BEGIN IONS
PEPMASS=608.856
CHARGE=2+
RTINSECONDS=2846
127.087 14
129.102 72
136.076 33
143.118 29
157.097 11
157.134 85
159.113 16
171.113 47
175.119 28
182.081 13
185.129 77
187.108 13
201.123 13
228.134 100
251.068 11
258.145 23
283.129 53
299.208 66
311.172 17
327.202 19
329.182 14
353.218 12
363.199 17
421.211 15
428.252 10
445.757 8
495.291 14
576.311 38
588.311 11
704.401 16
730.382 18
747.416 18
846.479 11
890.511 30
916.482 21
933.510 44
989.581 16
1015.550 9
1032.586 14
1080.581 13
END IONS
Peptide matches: not identified

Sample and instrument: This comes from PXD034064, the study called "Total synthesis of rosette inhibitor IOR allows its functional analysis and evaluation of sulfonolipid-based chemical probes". Peptides were generated by digestion with trypsin.